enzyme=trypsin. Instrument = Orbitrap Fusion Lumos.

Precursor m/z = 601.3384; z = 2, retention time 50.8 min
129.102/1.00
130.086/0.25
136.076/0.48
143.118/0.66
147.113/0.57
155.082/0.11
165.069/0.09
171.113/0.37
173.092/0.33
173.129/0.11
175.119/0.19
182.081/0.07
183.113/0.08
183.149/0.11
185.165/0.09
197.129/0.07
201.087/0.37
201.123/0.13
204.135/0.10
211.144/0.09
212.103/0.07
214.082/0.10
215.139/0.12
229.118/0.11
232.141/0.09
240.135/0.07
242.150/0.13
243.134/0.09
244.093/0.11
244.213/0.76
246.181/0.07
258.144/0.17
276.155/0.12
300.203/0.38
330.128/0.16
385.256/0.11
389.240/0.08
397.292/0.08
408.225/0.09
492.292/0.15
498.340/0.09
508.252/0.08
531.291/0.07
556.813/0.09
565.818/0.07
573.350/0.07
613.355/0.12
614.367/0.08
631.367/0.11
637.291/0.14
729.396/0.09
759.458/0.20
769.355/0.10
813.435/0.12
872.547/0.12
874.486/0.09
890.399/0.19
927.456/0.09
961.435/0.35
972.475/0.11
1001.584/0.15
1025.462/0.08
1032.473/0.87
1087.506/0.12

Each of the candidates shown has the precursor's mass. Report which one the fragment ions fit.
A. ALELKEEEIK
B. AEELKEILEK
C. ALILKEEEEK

B. Matches (b and y ions) = 4 for A, 11 for B and 3 for C.

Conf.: 0.99
Fragment matches: 129.102 = y1-H2O | 147.113 = y1 | 201.087 = b2 | 173.092 = a2 | 130.086 = y1-NH3 | 759.458 = y6 | 258.144 = y2-H2O | 330.128 = b3 | 1001.584 = y8 | 492.292 = y8-H2O 2+ | 276.155 = y2 | 613.355 = y5-H2O | 813.435 = b7 | 872.547 = y7 | 631.367 = y5 | 556.813 = y9-H2O 2+ | 389.240 = y3 | 565.818 = y9 2+